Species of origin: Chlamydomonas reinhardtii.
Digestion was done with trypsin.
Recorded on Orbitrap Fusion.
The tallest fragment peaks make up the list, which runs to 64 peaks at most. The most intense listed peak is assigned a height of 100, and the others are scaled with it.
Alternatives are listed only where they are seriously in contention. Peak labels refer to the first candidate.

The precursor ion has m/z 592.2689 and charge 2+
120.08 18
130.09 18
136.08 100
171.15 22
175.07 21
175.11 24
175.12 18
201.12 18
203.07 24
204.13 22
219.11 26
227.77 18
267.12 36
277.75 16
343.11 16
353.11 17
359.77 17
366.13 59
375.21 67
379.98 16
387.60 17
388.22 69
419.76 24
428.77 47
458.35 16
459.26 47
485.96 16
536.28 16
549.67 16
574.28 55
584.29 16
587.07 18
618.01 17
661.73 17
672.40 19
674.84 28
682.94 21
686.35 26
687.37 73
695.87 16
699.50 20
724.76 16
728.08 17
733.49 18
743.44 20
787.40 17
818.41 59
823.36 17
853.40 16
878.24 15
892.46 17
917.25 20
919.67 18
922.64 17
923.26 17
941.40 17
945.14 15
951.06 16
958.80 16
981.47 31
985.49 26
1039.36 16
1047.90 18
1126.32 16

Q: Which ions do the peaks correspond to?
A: 136.08 -> imm. Y | 687.37 -> y7 | 388.22 -> y4 | 366.13 -> b3 | 818.41 -> y8 | 574.28 -> y6 | 459.26 -> y5 | 981.47 -> y9 | 203.07 -> b2 | 204.13 -> y2 | 175.07 -> a2 | 130.09 -> y1-NH3

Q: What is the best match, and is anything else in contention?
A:
* SDYMLDAPSGK (99%)

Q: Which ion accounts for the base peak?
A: You are looking at imm. Y at m/z 136.08, which corresponds to the immonium ion of tyrosine.

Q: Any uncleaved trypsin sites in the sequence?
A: The peptide contains none.

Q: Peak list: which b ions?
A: b2 and b3.